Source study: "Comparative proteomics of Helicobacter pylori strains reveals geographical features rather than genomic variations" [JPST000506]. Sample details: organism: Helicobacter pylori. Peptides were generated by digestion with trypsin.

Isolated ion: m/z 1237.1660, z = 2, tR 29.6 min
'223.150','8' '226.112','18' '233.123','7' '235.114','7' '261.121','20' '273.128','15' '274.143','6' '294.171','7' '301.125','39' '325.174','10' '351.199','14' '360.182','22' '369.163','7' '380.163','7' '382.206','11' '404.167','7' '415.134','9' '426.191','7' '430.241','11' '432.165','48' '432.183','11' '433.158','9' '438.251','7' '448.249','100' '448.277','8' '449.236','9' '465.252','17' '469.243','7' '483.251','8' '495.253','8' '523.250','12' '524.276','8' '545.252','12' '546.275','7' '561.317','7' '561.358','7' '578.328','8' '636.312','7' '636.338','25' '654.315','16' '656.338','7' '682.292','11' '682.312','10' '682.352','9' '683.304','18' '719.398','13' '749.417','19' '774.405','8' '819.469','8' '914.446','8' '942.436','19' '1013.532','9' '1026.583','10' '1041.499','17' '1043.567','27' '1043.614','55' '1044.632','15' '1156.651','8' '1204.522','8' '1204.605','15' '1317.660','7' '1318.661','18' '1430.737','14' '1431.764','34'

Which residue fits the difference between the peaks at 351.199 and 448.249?
A difference of 97.050 is observed; it matches proline (P), residue mass 97.053.

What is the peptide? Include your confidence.
NWMIHPYVYLIPQVGTLPGFK
Confidence: firm
Competing matches: nothing close

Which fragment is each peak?
351.199 (y3) | 448.249 (y4) | 719.398 (y7) | 1156.651 (y11) | 301.125 (b2) | 432.165 (b3) | 545.252 (b4) | 682.312 (b5) | 942.436 (b7) | 1041.499 (b8) | 1317.660 (b10) | 1430.737 (b11) | 1013.532 (b17 2+) | 430.241 (y4-H2O) | 404.167 (a3) | 654.315 (a5) | 382.206 (int(PQVG)) | 483.251 (int(PQVGT)) | 523.250 (int(PYVY)) | 636.338 (int(PYVYL)) | 749.417 (int(PYVYLI))